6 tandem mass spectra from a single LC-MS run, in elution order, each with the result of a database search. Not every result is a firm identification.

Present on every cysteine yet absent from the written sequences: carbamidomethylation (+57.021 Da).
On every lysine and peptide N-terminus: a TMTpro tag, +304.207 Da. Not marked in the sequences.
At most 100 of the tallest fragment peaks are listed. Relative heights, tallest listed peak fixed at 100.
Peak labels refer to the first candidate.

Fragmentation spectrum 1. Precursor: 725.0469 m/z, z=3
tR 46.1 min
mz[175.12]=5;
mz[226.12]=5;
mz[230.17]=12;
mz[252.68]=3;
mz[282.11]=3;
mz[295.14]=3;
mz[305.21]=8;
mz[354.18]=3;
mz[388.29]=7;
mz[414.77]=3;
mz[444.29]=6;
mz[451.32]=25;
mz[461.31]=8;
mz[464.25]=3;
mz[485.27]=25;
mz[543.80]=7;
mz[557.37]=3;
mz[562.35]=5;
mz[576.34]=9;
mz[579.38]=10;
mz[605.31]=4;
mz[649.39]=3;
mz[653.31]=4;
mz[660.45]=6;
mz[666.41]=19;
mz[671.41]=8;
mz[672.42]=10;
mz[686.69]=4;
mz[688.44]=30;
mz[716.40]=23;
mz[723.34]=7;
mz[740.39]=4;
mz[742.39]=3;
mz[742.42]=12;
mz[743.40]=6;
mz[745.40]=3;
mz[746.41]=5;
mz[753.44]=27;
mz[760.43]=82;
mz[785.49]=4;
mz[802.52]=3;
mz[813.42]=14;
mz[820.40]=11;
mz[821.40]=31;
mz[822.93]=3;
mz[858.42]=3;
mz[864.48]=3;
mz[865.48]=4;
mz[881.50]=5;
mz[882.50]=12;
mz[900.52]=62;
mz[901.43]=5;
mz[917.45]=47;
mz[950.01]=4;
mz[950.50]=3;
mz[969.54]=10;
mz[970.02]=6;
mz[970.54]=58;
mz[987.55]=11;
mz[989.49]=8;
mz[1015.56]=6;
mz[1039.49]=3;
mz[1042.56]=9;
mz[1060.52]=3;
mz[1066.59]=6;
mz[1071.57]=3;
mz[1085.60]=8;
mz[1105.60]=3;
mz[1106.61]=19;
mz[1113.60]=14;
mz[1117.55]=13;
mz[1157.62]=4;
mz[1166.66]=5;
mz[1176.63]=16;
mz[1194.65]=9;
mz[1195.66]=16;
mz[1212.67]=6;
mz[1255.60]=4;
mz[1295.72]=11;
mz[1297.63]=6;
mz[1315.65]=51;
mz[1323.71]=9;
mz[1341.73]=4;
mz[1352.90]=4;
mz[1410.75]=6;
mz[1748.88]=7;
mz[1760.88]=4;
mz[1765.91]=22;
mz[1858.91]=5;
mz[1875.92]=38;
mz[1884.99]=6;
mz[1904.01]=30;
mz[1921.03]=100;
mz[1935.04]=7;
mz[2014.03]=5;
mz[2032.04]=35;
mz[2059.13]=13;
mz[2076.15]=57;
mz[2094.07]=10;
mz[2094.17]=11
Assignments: y1 +K (451.32) | y2 +Q (579.38) | y3 +S (666.41) | y4 +S (753.44) | y5 +Q (881.50) | y7 +PQ (1106.61) | b1 +R (461.31) | b3 +LN (688.44) | b4 +P (785.49) | b5 +D (900.52) | y2-NH3 (562.35) | y5-NH3 (864.48) | y8-H2O (1255.60) | b2-NH3 (557.37) | b3-NH3 (671.41) | b6-H3PO4 (969.54) | b6-H3PO4(2+) (485.27) | b7-H3PO4 (1066.59) | b8-H3PO4 (1194.65) | a3 (660.45) | internal-PQQ (354.18) | whole tag (305.21)
Top hit: RLNPDS[Phospho]PQQSSQK (99%)
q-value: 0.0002

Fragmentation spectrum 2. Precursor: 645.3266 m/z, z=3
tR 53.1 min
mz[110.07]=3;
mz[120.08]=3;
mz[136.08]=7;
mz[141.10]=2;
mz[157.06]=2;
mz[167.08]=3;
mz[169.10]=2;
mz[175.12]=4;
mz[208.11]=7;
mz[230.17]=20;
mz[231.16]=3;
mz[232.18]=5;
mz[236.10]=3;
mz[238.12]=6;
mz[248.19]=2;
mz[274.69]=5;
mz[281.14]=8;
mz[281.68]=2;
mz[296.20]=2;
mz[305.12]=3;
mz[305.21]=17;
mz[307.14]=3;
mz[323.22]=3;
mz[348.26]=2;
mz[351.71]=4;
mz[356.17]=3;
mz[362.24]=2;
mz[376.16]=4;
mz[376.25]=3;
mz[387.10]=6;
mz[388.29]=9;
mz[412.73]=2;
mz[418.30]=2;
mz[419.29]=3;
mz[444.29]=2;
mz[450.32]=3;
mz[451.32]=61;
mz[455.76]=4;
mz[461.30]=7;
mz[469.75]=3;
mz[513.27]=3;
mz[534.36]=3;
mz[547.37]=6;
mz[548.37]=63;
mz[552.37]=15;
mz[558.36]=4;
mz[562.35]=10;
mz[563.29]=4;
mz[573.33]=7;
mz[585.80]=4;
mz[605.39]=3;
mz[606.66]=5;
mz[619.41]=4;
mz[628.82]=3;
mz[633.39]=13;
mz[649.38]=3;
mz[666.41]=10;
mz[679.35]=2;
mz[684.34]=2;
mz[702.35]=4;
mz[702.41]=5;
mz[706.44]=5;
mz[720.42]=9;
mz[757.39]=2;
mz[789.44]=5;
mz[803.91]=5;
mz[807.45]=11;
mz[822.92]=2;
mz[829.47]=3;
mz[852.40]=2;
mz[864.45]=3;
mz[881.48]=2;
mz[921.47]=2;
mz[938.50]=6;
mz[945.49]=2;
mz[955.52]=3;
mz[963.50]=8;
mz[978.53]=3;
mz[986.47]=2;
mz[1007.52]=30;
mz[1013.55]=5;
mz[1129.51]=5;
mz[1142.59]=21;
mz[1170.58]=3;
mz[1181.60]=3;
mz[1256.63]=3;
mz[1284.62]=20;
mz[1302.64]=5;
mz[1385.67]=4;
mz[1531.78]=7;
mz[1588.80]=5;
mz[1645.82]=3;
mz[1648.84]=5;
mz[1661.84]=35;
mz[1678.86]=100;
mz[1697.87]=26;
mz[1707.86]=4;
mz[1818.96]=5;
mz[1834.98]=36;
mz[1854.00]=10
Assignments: y1 +K (451.32) | y2 +T (552.37) | y3 +N (666.41) | y4 +Y (829.47) | b1(2+) +R (231.16) | b4(2+) +EFS (412.73) | b5 +G (881.48) | b6 +G (938.50) | b6(2+) (469.75) | y2-H2O (534.36) | y3-NH3 (649.38) | y6-H3PO4 (955.52) | b2-NH3 (573.33) | b5-NH3 (864.45) | b6-NH3 (921.47) | b7-H3PO4 (1007.52) | b8-H3PO4 (1170.58) | b8-H3PO4(2+) (585.80) | b9-H3PO4 (1284.62) | b10-H3PO4 (1385.67) | imm(F) (120.08) | imm(Y) (136.08) | whole tag (305.21)
Top hit: REFSGGS[Phospho]YNTK (99%)

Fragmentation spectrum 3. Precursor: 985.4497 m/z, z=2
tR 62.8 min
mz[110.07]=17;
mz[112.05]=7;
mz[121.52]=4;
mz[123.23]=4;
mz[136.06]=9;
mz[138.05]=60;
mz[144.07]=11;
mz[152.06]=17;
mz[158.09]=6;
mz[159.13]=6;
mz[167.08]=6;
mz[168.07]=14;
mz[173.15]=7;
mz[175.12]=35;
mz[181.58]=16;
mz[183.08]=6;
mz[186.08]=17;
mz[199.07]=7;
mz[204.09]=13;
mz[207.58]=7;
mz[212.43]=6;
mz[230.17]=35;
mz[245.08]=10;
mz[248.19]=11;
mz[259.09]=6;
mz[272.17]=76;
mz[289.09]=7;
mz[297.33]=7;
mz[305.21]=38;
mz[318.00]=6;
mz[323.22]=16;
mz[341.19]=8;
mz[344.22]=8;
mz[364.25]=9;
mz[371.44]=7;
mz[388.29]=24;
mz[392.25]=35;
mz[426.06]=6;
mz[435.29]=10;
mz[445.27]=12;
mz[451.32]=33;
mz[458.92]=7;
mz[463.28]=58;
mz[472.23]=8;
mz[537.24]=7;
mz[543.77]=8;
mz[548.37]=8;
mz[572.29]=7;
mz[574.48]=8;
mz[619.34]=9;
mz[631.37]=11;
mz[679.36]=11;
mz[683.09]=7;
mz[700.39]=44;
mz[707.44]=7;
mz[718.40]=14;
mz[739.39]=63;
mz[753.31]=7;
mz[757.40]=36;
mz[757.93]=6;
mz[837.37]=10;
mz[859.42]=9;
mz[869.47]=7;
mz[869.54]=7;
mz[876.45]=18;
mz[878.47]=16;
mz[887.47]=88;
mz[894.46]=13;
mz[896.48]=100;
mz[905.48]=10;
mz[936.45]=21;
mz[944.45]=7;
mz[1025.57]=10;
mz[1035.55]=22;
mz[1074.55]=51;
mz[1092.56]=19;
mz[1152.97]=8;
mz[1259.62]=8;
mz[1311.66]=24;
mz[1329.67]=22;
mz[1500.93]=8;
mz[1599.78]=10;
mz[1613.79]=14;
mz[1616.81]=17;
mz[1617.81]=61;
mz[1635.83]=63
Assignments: y1 +R (175.12) | y2 +P (272.17) | y7 (837.37) | b1 +S (392.25) | b2 +A (463.28) | b4 +PA (631.37) | y1-NH3 (158.09) | y3-H3PO4 (341.19) | y4-H3PO4 (472.23) | y7-H3PO4 (739.39) | y8-H3PO4 (876.45) | y10-H3PO4 (1074.55) | b2-H2O (445.27) | b5-H3PO4 (700.39) | b8-H3PO4 (1035.55) | a1 (364.25) | a2 (435.29) | imm(H) (110.07) | whole tag (305.21)
Top hit: SAPAS[Phospho]PTHPGLMS[Phospho]PR (70%); alternatively SAPASPT[Phospho]HPGLMS[Phospho]PR (25%)

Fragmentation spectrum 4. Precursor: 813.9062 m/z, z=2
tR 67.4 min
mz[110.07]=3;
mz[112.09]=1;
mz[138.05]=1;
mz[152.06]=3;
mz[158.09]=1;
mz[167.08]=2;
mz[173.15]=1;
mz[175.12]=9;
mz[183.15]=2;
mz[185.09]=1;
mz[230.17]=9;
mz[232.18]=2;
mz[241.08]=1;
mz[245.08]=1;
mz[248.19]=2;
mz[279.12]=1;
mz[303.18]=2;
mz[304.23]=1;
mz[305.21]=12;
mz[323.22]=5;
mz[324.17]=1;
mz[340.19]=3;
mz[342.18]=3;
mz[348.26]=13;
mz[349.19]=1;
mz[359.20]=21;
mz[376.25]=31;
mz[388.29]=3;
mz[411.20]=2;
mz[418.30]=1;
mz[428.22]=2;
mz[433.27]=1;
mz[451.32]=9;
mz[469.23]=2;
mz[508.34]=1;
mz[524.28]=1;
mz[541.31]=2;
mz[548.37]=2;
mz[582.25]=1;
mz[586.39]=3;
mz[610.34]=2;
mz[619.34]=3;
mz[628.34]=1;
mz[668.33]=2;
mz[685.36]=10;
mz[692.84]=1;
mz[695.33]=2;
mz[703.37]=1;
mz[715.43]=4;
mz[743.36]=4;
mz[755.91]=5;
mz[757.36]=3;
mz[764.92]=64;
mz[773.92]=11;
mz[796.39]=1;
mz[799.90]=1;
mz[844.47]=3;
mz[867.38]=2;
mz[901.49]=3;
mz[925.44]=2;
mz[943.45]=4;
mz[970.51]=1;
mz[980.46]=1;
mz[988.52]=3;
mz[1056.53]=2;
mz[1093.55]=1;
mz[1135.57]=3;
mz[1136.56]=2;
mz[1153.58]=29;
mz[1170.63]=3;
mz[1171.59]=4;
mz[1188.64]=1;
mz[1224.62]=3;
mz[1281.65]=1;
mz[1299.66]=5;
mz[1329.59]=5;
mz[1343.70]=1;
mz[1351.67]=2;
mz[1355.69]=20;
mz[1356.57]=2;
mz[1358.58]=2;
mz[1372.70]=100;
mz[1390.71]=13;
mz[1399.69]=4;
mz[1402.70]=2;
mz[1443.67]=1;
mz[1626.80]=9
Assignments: y1 +R (175.12) | y3 +PS (359.20) | b1 +A (376.25) | b3 +PL (586.39) | b4 +E (715.43) | b5 +E (844.47) | b6 +G (901.49) | b7 +S (988.52) | y1-NH3 (158.09) | y3-NH3 (342.18) | y4-H3PO4 (428.22) | y5-H3PO4 (541.31) | y6-H3PO4 (628.34) | y7-H3PO4 (685.36) | y9-H3PO4 (943.45) | y10-H3PO4 (1056.53) | y11-H3PO4 (1153.58) | b7-H2O (970.51) | b9-H3PO4 (1170.63) | a1 (348.26) | prec-H3PO4(2+) (764.92) | prec (1626.80) | internal-PS-H2O (167.08) | internal-PS (185.09) | internal-PLE (340.19) | internal-PLEE (469.23) | imm(R-NH3) (112.09) | whole tag (305.21)
Top hit: APLEEGSLS[Phospho]PSR (99%)
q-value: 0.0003

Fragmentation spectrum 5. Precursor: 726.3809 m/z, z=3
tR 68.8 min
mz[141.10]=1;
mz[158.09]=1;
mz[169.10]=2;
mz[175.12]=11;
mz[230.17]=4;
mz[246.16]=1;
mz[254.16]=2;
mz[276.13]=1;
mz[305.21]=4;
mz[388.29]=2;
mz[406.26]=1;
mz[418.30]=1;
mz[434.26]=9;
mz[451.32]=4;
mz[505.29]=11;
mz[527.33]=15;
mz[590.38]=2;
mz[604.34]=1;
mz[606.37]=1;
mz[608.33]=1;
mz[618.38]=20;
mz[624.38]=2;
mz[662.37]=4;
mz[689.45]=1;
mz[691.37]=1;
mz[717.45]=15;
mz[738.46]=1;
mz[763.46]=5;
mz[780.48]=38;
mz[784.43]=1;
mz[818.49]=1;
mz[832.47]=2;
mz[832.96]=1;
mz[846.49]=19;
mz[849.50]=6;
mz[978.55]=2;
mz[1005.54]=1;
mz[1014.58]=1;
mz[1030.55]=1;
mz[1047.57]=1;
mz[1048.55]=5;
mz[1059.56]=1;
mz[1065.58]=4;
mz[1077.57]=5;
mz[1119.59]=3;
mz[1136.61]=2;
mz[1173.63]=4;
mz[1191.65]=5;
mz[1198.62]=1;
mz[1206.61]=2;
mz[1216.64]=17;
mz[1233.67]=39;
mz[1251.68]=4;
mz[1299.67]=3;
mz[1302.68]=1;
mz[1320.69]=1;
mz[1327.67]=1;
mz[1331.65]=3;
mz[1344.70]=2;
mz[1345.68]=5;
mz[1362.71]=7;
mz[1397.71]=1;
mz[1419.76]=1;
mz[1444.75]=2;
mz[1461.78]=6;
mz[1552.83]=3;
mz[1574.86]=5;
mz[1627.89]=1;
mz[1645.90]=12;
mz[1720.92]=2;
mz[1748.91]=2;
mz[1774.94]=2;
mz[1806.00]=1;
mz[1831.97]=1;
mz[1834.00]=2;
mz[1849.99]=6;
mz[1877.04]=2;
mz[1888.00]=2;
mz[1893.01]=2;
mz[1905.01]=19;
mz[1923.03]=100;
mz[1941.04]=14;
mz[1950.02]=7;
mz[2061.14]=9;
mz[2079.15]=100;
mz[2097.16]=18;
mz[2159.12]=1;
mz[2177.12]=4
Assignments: y1 +R (175.12) | y2 +A (246.16) | y5 +PAL (527.33) | y7 +PR (780.48) | y12 (1331.65) | b1 +E (434.26) | b2 +A (505.29) | b3 +L (618.38) | b4 +V (717.45) | b5 +E (846.49) | b7 +PA (1014.58) | y1-NH3 (158.09) | y7-NH3 (763.46) | y8-H3PO4 (849.50) | y9-H3PO4 (978.55) | y10-H3PO4 (1065.58) | y11-H3PO4 (1136.61) | y12-H3PO4 (1233.67) | y13-H3PO4 (1362.71) | y14-H3PO4 (1461.78) | y15-H3PO4 (1574.86) | y16-H3PO4 (1645.90) | b10-H3PO4 (1299.67) | b12-H3PO4 (1552.83) | b14-H3PO4 (1720.92) | b15-H3PO4 (1834.00) | a1 (406.26) | a3 (590.38) | a4 (689.45) | a5 (818.49) | prec (2177.12) | internal-PA-CO (141.10) | internal-PA (169.10) | internal-PR (254.16) | internal-PRPALA (606.37) | whole tag (305.21)
Top hit: EALVEPASES[Phospho]PRPALAR (98%)
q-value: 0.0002

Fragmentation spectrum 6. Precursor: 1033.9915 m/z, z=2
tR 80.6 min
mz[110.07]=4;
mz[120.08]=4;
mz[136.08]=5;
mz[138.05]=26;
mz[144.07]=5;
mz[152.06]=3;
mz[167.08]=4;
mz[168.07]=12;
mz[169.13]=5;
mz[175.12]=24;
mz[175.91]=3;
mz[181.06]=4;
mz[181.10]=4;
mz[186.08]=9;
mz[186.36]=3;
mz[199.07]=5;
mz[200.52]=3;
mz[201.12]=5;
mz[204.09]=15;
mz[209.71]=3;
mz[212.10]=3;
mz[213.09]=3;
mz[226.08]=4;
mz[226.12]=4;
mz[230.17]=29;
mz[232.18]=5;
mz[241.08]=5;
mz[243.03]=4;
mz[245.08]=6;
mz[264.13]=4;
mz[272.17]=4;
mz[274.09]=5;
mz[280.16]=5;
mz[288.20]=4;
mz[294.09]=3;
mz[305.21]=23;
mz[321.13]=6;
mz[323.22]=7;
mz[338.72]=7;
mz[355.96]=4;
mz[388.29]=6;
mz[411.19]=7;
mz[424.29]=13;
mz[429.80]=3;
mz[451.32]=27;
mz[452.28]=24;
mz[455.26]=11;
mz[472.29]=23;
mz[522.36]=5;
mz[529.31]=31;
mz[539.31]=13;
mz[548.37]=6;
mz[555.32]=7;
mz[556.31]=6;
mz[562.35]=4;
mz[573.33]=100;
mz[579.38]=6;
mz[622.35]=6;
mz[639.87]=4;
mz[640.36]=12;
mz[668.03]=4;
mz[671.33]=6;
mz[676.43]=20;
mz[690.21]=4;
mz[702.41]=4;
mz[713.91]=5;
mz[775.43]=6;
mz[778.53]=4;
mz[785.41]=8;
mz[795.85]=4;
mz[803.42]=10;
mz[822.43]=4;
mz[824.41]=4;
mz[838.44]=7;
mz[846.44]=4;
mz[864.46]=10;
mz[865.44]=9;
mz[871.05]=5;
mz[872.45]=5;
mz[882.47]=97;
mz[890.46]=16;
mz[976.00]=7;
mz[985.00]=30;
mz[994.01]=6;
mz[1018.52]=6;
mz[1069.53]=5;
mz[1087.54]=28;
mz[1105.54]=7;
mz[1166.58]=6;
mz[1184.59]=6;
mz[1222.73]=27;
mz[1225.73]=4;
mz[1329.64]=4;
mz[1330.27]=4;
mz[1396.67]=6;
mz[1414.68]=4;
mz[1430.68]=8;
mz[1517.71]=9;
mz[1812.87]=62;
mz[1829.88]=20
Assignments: y1 +R (175.12) | y2 +L (288.20) | y4 +PS (472.29) | y5 +T (573.33) | y7 +PD (785.41) | y8 +P (882.47) | b1 +F (452.28) | b2 +S (539.31) | b3 +T (640.36) | b4 +Y (803.42) | b5 +S (890.46) | b6 +Q (1018.52) | y4-NH3 (455.26) | y5-H2O (555.32) | y5-NH3 (556.31) | y6-NH3 (671.33) | y8-H2O (864.46) | y8-NH3 (865.44) | y11-H3PO4 (1166.58) | y12-H3PO4 (1329.64) | y13-H3PO4 (1430.68) | y14-H3PO4 (1517.71) | b3-H2O (622.35) | b5-H2O (872.45) | b7-H3PO4 (1087.54) | b8-H3PO4 (1184.59) | b10-H3PO4 (1396.67) | a1 (424.29) | a4 (775.43) | prec-H3PO4(2+) (985.00) | internal-SL (201.12) | internal-PD (213.09) | internal-PPDT (411.19) | imm(F) (120.08) | imm(Y) (136.08) | whole tag (305.21)
Top hit: FSTYSQS[Phospho]PPDTPSLR (99%)
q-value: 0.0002

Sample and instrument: Sample organism: Mus musculus. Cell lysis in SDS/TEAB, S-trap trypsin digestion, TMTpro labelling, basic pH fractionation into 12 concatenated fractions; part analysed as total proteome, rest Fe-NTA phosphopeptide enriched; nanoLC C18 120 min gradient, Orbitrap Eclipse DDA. The sample: material: chondrocytes; extract: phosphopeptide enriched (Fe-NTA); fraction: 11. The peptides result from digestion with trypsin.